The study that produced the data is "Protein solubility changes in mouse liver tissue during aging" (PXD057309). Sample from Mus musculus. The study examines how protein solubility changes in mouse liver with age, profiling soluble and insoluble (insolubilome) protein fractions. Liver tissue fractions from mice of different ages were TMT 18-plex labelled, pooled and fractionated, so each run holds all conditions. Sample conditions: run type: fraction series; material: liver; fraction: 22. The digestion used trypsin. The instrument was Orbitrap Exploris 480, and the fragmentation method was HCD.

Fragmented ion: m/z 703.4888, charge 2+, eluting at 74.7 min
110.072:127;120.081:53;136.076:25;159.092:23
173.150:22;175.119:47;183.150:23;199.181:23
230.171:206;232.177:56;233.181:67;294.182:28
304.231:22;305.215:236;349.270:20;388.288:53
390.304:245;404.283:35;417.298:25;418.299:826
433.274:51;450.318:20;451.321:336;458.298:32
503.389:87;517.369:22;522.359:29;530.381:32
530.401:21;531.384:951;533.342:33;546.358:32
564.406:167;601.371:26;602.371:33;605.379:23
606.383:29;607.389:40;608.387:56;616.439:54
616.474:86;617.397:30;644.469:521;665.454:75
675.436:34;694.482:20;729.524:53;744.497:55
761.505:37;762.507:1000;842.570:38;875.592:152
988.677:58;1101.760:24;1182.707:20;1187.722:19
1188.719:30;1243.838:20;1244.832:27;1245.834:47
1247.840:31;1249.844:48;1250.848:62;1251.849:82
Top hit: (tmtpro)-LIIPTLK(tmtpro)
Certainty: 90%
Not ruled out: (tmtpro)-LLLPTLK(tmtpro), 10%
The I/L forms fit the peaks equally well.
Modified residues: a TMTpro tag on the N-terminus and a TMTpro tag on K7
Calculated monoisotopic mass: 1404.9565 Da
Mass error: +4.6 ppm
Cleavages seen: 6 of 6
Measured neutral mass: 1404.963 Da
Ions assigned (first sequence): 451.321 (y1) | 564.406 (y2) | 665.454 (y3) | 762.507 (y4) | 875.592 (y5) | 988.677 (y6) | 418.299 (b1) | 531.384 (b2) | 644.469 (b3) | 842.570 (b5) | 744.497 (y4-H2O) | 390.304 (a1) | 503.389 (a2) | 616.474 (a3) | 694.482 (precursor-H2O++) | 305.215 (intact tag)